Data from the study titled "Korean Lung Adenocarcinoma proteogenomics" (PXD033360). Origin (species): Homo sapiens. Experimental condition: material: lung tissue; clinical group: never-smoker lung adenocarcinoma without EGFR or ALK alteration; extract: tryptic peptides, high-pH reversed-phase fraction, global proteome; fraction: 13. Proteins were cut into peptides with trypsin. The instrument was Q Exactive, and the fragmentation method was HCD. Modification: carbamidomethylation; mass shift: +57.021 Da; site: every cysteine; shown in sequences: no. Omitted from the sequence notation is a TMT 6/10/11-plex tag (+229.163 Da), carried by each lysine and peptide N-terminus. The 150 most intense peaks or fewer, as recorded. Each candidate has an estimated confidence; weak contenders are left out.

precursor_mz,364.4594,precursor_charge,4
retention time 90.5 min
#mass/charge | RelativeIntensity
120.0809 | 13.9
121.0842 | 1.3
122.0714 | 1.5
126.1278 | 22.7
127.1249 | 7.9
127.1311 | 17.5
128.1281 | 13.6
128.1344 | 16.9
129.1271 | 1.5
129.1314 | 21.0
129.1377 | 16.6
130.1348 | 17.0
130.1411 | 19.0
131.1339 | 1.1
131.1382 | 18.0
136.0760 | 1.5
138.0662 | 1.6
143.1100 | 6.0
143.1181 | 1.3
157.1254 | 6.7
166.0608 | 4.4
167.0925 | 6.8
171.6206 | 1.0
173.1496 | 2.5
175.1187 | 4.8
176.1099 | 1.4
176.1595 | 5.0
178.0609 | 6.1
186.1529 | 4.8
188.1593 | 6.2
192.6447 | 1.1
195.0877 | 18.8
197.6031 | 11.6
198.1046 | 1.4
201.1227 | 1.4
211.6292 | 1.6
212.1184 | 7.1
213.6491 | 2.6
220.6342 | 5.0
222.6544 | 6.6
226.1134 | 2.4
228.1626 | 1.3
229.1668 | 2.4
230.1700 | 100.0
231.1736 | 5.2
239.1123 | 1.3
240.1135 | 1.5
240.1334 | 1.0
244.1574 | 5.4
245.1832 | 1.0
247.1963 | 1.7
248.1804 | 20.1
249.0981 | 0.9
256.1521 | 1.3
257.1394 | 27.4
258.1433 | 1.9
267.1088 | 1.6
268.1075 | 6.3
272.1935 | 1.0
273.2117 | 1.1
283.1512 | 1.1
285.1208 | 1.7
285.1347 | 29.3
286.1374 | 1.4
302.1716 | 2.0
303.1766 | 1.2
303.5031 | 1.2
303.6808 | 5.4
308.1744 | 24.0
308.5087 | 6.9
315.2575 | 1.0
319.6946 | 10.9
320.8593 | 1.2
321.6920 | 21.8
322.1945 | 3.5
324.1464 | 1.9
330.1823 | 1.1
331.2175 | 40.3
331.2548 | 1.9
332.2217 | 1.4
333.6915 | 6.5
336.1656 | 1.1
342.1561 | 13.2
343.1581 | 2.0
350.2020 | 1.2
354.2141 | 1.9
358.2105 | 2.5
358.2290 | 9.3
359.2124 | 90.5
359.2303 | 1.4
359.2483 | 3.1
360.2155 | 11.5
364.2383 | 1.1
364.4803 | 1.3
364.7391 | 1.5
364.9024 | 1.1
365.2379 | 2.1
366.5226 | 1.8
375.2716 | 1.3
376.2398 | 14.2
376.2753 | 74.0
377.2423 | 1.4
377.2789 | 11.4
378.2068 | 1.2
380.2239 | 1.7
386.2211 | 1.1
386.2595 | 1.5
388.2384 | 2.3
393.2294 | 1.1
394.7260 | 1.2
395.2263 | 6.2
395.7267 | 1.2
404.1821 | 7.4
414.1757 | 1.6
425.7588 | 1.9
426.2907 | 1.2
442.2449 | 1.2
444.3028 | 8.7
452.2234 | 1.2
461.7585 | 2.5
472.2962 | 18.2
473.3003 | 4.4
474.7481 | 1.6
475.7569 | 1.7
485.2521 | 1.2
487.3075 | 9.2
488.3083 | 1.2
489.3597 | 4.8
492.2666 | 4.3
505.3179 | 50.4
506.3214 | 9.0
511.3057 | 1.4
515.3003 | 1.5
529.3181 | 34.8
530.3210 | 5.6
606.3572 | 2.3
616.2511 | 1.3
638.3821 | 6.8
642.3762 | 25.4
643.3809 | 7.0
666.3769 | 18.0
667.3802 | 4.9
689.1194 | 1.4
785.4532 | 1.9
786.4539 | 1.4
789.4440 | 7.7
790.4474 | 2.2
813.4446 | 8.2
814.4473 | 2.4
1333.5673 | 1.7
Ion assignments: {"120.0809": "immonium F", "121.0842": "immonium F iso1", "126.1278": "reporter", "127.1249": "reporter", "127.1311": "reporter", "128.1281": "reporter", "128.1344": "reporter", "129.1271": "reporter", "129.1314": "reporter", "129.1377": "reporter", "130.1348": "reporter", "130.1411": "reporter", "131.1339": "reporter", "131.1382": "reporter", "167.0925": "internal-GH-CO", "195.0877": "internal-GH", "230.1700": "intact tag", "231.1736": "intact tag iso1", "239.1123": "internal-HE-CO", "244.1574": "y2-H2O++", "249.0981": "internal-HE-H2O", "257.1394": "internal-HF-CO", "258.1433": "internal-HF-CO iso1", "267.1088": "internal-HE", "285.1347": "internal-HF", "286.1374": "internal-HF iso1", "321.6920": "y3++", "322.1945": "y3++ iso1", "331.2175": "a1+", "332.2217": "a1+ iso1", "333.6915": "b4++", "342.1561": "internal-GHF", "343.1581": "internal-GHF iso1", "359.2124": "b1+", "359.2483": "y1-NH3+", "360.2155": "b1+ iso1", "376.2753": "y1+", "377.2789": "y1+ iso1", "386.2211": "y4-H2O++", "395.2263": "y4++", "395.7267": "y4++ iso1", "414.1757": "internal-FHE", "444.3028": "a2+", "472.2962": "b2+", "473.3003": "b2+ iso1", "475.7569": "b6++", "487.3075": "y2-H2O+", "488.3083": "y2-H2O+ iso1", "492.2666": "y6++", "505.3179": "y2+", "506.3214": "y2+ iso1", "511.3057": "b3-H2O+", "529.3181": "b3+", "530.3210": "b3+ iso1", "638.3821": "a4+", "642.3762": "y3+", "643.3809": "y3+ iso1", "666.3769": "b4+", "667.3802": "b4+ iso1", "785.4532": "a5+", "786.4539": "a5+ iso1", "789.4440": "y4+", "790.4474": "y4+ iso1", "813.4446": "b5+", "814.4473": "b5+ iso1"}
Shortlist:
- EIGHFHEK | 99%
PTMs: only the fixed ones; Share of listed intensity explained: 77%; Bond coverage: 7 of 7; Protein match: SH3 domain-binding protein 2 (SH3BP2, P78314); Location: 128-135; Protein's organism: Homo sapiens; Residues whose order the peaks leave open: none